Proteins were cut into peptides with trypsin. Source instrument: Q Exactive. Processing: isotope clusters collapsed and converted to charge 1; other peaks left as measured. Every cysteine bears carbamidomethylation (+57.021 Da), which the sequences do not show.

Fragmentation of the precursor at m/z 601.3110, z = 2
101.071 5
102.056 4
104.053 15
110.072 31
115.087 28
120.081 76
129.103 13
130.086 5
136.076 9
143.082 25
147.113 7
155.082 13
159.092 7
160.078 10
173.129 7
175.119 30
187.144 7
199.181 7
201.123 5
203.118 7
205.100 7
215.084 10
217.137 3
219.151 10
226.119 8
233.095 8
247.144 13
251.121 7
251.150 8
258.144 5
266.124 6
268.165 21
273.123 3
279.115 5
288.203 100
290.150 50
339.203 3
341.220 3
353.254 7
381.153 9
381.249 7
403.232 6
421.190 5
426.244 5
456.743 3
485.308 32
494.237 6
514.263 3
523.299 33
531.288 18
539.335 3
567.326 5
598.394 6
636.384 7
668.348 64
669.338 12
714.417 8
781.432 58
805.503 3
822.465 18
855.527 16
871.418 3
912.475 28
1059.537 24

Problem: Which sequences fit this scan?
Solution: {"[+43.0058]-VFMLHQDLR": "highly likely, 85%"}

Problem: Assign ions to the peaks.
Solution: 101.071 Q immonium, 104.053 M immonium, 110.072 H immonium, 115.087 a1, 120.081 F immonium, 143.082 b1, 175.119 y1, 251.121 int. FM-CO, 251.150 int. LH, 266.124 int. HQ, 279.115 int. FM, 288.203 y2, 290.150 b2, 381.153 int. HQD, 403.232 y3, 421.190 b3, 456.743 y7++, 494.237 int. LHQD, 514.263 b8++, 531.288 y4, 668.348 y5, 781.432 y6, 912.475 y7, 1059.537 y8

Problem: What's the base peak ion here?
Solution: The peak at m/z 288.203 belongs to y2, i.e. the last 2 residues (LR), charge 1+.

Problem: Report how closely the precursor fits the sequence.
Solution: Calc. m/z 601.3110, error +0.1 ppm.